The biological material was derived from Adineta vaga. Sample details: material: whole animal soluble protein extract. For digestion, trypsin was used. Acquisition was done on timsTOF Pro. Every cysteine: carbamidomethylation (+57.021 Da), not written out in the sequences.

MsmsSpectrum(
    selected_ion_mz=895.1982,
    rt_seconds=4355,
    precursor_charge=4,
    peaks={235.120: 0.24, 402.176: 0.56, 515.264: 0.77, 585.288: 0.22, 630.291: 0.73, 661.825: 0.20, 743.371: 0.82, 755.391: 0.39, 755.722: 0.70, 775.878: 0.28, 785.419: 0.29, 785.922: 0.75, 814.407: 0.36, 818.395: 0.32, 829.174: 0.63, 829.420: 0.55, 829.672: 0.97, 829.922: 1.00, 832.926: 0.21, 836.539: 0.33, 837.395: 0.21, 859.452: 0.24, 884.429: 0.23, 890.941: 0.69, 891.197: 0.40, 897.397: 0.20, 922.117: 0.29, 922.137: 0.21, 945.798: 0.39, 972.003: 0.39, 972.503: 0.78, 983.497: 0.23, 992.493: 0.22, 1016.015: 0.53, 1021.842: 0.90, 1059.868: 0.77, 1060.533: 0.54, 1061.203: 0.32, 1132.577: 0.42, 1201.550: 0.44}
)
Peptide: YTHLDIAGSGGELPHSPTGRPIPALCQMFIADR - 90%
PTMs: only the fixed ones; Elemental formula: C157H245N45O47S2; Monoisotopic mass: 3576.7606 Da; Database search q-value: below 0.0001; Residues whose order the peaks leave open: Y1-T2, G8-E12, P14-S16, P17-R33
Peak identities:
PH internal: 235.120
b3: 402.176
b4: 515.264
b5: 630.291
b6: 743.371
y20 3+: 755.391
y20 3+ M+1: 755.722
b7: 814.407
b16 2+: 818.395
y31 4+: 829.174
y31 4+ M+1: 829.420
y31 4+ M+2: 829.672
y31 4+ M+3: 829.922
p-NH3 4+: 890.941
p-NH3 4+ M+1: 891.197
y26 3+: 922.117
y27 3+: 945.798
y17 2+: 972.003
y17 2+ M+1: 972.503
y28 3+: 983.497
y29 3+: 1021.842
y20 2+: 1132.577
b12: 1201.550